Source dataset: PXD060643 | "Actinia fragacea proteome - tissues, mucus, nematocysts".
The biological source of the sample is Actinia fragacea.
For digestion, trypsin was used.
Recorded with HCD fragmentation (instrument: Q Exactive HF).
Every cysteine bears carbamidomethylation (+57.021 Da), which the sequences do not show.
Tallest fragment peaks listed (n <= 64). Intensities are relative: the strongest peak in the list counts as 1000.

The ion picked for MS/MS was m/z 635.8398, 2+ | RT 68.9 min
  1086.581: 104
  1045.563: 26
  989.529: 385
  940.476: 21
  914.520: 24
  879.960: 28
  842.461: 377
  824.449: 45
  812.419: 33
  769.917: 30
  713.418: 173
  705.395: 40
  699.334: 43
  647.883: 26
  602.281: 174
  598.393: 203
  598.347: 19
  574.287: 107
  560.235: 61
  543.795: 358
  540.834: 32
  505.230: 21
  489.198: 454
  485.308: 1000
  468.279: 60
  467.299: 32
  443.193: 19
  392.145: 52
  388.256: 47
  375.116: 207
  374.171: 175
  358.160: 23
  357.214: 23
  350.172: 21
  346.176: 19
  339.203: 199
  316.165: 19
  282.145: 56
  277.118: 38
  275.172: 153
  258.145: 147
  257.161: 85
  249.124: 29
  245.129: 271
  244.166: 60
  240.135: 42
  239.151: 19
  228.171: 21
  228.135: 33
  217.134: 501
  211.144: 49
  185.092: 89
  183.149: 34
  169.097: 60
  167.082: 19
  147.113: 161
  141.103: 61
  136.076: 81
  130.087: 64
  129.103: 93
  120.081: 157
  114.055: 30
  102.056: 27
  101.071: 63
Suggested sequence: (ac)-AAPFEDIPLQK
Confidence: 0.99
Other contenders: none close
Modified residues: acetylation on the N-terminus | Elemental formula: C59H91N13O18 | Mass error: +3.6 ppm | Explained intensity: 86% | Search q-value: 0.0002 | Source protein: Aminopeptidase (LOC116303099, A0A6P8IPN2) | Position in protein: 2-12 | Order not fixed by the main ion series: none
Peaks accounted for:
  1086.581: 104 y9
  1045.563: 26 n/a
  989.529: 385 y8
  940.476: 21 n/a
  914.520: 24 n/a
  879.960: 28 n/a
  842.461: 377 y7
  824.449: 45 y7-H2O
  812.419: 33 n/a
  769.917: 30 n/a
  713.418: 173 y6
  705.395: 40 n/a
  699.334: 43 int(PFEDIP)
  647.883: 26 n/a
  602.281: 174 int(PFEDI)
  598.393: 203 y5
  598.347: 19 n/a
  574.287: 107 n/a
  560.235: 61 n/a
  543.795: 358 y9²⁺
  540.834: 32 n/a
  505.230: 21 int(FEDI)
  489.198: 454 int(PFED)
  485.308: 1000 y4
  468.279: 60 y4-NH3
  467.299: 32 y4-H2O
  443.193: 19 n/a
  392.145: 52 int(FED)
  388.256: 47 y3
  375.116: 207 n/a
  374.171: 175 int(PFE)
  358.160: 23 int(EDI)
  357.214: 23 y6²⁺
  350.172: 21 n/a
  346.176: 19 n/a
  339.203: 199 int(PLQ)
  316.165: 19 int(APF)
  282.145: 56 b3
  277.118: 38 int(FE)
  275.172: 153 y2
  258.145: 147 y2-NH3
  257.161: 85 y2-H2O
  249.124: 29 int(FE-CO)
  245.129: 271 int(PF)
  244.166: 60 n/a
  240.135: 42 n/a
  239.151: 19 n/a
  228.171: 21 n/a
  228.135: 33 n/a
  217.134: 501 int(PF-CO)
  211.144: 49 int(IP)
  185.092: 89 b2
  183.149: 34 int(IP-CO)
  169.097: 60 int(AP)
  167.082: 19 b2-H2O
  147.113: 161 y1
  141.103: 61 int(AP-CO)
  136.076: 81 n/a
  130.087: 64 y1-NH3
  129.103: 93 y1-H2O
  120.081: 157 imm F
  114.055: 30 b1
  102.056: 27 imm E
  101.071: 63 imm Q